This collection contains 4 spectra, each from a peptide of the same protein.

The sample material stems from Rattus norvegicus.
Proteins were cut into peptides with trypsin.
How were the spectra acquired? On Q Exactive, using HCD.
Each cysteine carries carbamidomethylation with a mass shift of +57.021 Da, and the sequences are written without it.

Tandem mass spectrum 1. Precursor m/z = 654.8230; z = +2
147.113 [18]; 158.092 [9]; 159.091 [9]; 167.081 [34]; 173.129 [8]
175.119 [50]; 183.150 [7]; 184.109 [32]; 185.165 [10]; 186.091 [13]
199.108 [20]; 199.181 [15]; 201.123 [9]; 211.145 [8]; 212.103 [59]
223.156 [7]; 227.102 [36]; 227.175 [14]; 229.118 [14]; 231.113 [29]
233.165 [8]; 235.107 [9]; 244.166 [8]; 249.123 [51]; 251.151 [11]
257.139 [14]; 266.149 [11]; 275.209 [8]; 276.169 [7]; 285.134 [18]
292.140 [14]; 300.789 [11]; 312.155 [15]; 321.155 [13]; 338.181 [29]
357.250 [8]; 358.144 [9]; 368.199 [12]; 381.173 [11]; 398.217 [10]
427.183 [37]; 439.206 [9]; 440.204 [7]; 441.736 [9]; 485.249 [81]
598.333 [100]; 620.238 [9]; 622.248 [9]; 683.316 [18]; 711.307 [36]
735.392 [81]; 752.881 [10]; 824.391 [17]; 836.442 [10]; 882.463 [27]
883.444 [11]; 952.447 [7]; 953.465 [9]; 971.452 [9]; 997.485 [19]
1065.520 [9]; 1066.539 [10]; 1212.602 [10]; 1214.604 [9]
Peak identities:
mz,ion
175.119,y1
338.181,y2
485.249,y3
598.333,y4
735.392,y5
368.199,y5++
882.463,y6
441.736,y6++
997.485,y7
312.155,b3
427.183,b4
711.307,b6
824.391,b7
971.452,b8
158.092,y1-NH3
321.155,y2-NH3
683.316,a6
173.129,SL-CO internal
201.123,SL internal
223.156,HL-CO internal
229.118,LD internal
251.151,HL internal
257.139,FH-CO internal
285.134,FH internal
398.217,FHL internal
Match: [Gln->pyro-Glu]-QSLDFHLFYR (confidence 99%)

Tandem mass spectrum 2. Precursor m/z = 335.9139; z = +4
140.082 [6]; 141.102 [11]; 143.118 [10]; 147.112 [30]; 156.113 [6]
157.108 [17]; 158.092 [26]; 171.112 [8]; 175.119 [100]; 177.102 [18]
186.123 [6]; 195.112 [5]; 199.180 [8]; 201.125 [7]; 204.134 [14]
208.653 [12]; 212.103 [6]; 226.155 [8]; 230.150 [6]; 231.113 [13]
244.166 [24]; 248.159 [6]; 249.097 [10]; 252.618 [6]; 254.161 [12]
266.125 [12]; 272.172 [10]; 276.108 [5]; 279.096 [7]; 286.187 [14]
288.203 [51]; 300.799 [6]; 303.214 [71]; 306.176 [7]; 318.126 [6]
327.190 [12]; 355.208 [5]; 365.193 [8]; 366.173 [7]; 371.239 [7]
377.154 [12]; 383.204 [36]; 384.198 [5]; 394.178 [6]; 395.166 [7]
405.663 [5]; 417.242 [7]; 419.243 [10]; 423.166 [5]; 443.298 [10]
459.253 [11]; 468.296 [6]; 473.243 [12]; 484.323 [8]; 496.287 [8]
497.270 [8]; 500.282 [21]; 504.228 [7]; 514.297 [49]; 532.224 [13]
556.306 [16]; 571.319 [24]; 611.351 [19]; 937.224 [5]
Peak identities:
mz,ion
175.119,y1
303.214,y2
208.653,y3++
266.125,b2
395.166,b3
532.224,b4
405.663,b6++
157.108,y1-H2O
158.092,y1-NH3
286.187,y2-NH3
514.297,y4-NH3
249.097,b2-NH3
377.154,b3-H2O
504.228,a4
Match: HQEHYDDIKR (confidence 99%)

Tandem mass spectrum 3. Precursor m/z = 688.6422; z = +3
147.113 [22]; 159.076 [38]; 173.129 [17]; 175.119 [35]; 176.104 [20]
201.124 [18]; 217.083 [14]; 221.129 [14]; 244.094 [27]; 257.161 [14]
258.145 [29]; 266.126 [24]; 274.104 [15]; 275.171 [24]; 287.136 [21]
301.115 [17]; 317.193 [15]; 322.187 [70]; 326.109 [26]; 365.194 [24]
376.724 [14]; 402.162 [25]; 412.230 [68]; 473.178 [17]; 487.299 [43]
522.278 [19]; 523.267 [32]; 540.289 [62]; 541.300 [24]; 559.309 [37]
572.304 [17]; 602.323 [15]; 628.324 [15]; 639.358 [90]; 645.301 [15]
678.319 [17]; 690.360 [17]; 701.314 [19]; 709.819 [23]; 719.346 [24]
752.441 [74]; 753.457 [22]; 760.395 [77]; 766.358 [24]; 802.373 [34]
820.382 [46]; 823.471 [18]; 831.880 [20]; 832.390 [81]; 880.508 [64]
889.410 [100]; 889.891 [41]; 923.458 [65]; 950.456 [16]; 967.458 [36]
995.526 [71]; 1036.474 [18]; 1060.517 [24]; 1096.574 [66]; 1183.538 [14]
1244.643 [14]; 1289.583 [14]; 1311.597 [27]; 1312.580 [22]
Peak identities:
mz,ion
175.119,y1
317.193,y3
487.299,y5
602.323,y6
760.395,y8
923.458,y9
1060.517,y10
1289.583,y12
645.301,y12++
709.819,y13++
766.358,y14++
831.880,y15++
159.076,b2
287.136,b3
402.162,b4
274.104,ASD internal
301.115,GQD internal
Match: TGQDMIENDHYASDAVAAR (confidence 99%)

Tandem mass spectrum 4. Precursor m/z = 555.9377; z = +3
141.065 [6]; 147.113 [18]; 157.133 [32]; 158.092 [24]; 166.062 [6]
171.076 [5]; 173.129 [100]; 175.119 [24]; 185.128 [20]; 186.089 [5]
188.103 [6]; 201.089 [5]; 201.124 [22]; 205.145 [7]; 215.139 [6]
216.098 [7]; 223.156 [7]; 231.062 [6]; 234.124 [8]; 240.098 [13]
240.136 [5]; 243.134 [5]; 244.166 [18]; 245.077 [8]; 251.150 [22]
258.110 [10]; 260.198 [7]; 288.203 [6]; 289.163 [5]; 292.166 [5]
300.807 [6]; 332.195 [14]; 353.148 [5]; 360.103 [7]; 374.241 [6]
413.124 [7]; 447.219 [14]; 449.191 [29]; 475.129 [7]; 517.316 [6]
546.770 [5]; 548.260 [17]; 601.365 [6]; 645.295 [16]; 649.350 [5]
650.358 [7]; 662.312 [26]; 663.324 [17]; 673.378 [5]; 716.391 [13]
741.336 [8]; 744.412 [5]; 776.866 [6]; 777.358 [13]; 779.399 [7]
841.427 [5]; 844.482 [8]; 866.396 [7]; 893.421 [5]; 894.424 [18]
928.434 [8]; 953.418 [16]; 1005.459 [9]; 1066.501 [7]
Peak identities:
mz,ion
147.113,y1
260.198,y2
374.241,y3
601.365,y5
716.391,y6
844.482,y7
741.336,y12++
776.866,y13++
185.128,b2
157.133,a2
Match: LADDEDYKDVQNLK (confidence 99%)

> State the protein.
Spectrin alpha chain, erythrocytic 1 (Spta1, D4A678).